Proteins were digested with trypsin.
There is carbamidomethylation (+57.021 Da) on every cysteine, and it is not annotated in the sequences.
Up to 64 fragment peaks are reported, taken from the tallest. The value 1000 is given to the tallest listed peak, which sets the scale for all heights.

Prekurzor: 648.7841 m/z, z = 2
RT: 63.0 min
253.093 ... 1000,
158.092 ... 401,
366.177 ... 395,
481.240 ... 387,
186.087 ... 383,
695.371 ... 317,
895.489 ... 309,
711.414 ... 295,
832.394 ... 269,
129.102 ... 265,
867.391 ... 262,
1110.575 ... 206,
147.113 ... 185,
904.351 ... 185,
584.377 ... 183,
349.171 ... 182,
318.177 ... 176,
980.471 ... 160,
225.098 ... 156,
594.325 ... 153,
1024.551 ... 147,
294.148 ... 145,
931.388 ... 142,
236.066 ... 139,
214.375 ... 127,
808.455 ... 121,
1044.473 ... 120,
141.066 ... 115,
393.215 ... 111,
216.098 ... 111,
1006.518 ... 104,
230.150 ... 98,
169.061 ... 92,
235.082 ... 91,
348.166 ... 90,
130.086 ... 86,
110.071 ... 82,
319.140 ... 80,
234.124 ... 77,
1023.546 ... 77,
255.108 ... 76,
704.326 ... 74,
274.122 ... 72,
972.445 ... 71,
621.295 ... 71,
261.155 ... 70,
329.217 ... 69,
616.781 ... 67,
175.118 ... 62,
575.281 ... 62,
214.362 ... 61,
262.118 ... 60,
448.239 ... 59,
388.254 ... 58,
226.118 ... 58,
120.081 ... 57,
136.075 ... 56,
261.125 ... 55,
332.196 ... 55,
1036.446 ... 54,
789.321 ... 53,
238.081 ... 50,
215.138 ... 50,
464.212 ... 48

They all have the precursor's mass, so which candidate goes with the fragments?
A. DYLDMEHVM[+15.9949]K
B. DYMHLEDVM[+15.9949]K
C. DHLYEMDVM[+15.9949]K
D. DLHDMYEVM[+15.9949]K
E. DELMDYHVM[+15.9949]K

Final answer: C, DHLYEMDVM[+15.9949]K.

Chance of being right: 99%
Identified fragments:
  147.113 y1+
  294.148 y2+
  393.215 y3+
  931.388 y7+
  1044.473 y8+
  253.093 b2+
  366.177 b3+
  789.321 b6+
  904.351 b7+
  129.102 y1-H2O+
  130.086 y1-NH3+
  230.150 y2-CH4SO+
  329.217 y3-CH4SO+
  575.281 y5-CH4SO+
  704.326 y6-CH4SO+
  867.391 y7-CH4SO+
  980.471 y8-CH4SO+
  235.082 b2-H2O+
  348.166 b3-H2O+
  225.098 a2+
  616.781 precursor-CH4SO++
  110.071 Imm-H
  136.075 Imm-Y
Another precursor seems to contribute: NASQSITIYGNK (2+, m/z 648.33): b2+ 186.087, y2+ 261.155, y3+ 318.177, y4+ 481.240, y5+ 594.325, y6+ 695.371, y7+ 808.455, y8+ 895.489, y9+ 1023.546, y10+ 1110.575